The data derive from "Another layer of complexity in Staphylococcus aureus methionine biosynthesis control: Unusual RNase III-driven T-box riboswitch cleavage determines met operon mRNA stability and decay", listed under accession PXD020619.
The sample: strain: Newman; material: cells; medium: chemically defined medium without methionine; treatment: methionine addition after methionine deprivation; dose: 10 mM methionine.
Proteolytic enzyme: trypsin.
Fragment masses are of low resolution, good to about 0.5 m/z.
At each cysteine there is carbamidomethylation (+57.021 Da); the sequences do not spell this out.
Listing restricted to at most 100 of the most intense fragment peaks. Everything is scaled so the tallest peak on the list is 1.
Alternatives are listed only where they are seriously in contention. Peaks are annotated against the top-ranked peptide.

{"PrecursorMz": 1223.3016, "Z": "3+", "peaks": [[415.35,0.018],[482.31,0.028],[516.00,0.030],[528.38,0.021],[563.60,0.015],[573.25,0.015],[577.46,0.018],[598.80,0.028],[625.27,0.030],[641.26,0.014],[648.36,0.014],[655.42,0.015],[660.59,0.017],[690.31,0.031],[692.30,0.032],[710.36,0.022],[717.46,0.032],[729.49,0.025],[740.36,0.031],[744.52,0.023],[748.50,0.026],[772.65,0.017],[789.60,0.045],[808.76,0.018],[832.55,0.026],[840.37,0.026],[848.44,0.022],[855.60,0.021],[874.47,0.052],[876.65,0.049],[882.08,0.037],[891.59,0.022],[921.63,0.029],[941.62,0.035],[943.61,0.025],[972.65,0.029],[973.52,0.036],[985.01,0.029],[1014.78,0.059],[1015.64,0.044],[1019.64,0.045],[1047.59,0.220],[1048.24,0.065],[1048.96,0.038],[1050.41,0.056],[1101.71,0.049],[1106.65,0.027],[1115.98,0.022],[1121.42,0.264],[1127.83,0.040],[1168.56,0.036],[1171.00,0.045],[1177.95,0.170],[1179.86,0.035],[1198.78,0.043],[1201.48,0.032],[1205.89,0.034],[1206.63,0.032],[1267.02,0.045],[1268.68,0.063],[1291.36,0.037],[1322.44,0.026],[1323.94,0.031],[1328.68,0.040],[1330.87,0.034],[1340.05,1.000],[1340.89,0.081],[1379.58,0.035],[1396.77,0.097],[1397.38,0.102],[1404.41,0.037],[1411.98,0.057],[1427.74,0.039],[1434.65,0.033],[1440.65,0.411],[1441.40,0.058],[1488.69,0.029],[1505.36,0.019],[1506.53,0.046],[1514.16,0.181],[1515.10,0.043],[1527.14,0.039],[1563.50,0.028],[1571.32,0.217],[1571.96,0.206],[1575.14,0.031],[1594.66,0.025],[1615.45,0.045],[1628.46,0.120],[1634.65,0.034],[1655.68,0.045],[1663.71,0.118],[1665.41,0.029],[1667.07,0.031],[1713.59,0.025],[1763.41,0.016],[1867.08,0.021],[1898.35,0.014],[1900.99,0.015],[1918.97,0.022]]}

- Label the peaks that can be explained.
  1014.78 is y10; 1127.83 is y11 +L; 1411.98 is y13 +FH; 1527.14 is y14 +D; 1047.59 is y19^2+; 1121.42 is y20^2+ +F; 1177.95 is y21^2+ +L; 1291.36 is y23^2+ +NL; 1340.05 is y24^2+ +P; 1396.77 is y25^2+ +N; 1440.65 is y26^2+ +S; 1514.16 is y27^2+ +F; 1571.32 is y28^2+ +D; 1663.71 is y30^2+ +AI; 789.60 is b8; 876.65 is b9 +S; 1427.74 is b14; 1575.14 is b15 +F; 972.65 is b10-H2O; 1015.64 is y10 isotope

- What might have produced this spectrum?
  GADVAIDFSNPNLLFPLLDEDFHLPLVVATTGEK, almost certain

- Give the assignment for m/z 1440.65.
  The peak at m/z 1440.65 is the ion y26^2+, which here means the last 26 residues (SNPNLLFPLLDEDFHLPLVVATTGEK), charge 2+.

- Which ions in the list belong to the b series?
  b8, b9, b14 and b15.

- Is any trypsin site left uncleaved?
  No.